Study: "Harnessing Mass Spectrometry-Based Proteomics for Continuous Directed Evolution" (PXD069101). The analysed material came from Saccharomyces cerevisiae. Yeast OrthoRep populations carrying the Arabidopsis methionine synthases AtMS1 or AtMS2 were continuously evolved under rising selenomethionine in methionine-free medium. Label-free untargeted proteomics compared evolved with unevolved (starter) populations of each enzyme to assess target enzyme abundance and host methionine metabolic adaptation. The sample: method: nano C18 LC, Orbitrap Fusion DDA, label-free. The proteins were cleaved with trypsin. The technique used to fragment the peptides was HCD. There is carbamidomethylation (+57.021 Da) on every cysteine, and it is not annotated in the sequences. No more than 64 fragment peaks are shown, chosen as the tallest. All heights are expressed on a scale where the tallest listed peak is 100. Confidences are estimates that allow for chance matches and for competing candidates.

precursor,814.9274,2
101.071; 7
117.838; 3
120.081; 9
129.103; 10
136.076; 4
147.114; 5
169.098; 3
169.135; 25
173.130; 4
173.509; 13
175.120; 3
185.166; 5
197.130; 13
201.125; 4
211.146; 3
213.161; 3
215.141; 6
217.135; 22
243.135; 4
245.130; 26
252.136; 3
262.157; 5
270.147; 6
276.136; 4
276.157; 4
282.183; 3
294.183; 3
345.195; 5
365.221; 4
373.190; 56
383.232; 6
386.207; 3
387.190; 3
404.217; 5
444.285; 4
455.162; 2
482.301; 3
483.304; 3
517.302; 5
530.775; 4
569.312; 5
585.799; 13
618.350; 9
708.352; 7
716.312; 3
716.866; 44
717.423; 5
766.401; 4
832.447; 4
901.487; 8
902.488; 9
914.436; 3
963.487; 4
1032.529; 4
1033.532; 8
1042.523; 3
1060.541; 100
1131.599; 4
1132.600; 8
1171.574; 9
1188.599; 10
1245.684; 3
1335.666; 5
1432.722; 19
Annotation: [(147.11, "y1 +K"), (276.16, "y2 +E"), (404.22, "y3 +Q"), (517.30, "y4 +L"), (618.35, "y5 +T"), (717.42, "y6 +V"), (832.45, "y7 +D"), (963.49, "y8 +M"), (1060.54, "y9 +P"), (530.78, "y9 2+"), (1188.60, "y10 +Q"), (1335.67, "y11 +F"), (1432.72, "y12 +P"), (716.87, "y12 2+"), (766.40, "y13 2+ +V"), (197.13, "b2 +PV"), (294.18, "b3 +P"), (569.31, "b5 +FQ"), (129.10, "y1-H2O"), (386.21, "y3-H2O"), (387.19, "y3-NH3"), (1042.52, "y9-H2O"), (1171.57, "y10-NH3"), (585.80, "y10-H2O 2+"), (708.35, "y12-NH3 2+"), (169.14, "a2"), (173.13, "internal-VT-CO"), (201.13, "internal-VT"), (215.14, "internal-TL"), (217.14, "internal-PF-CO"), (245.13, "internal-PF"), (276.14, "internal-FQ"), (373.19, "internal-PFQ"), (716.31, "internal-PFQPMD"), (101.07, "immonium Q"), (120.08, "immonium F")]
Candidates, best first:
#1 PVPFQPMDVTLQEK	99%
Mods: none; Molecular formula: C74H117N17O22S; Calculated monoisotopic mass: 1627.8280 Da; Bonds covered: 13 of 13; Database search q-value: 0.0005; Source protein: (R,R)-butanediol dehydrogenase (BDH1, P39714); Order taken from the database: none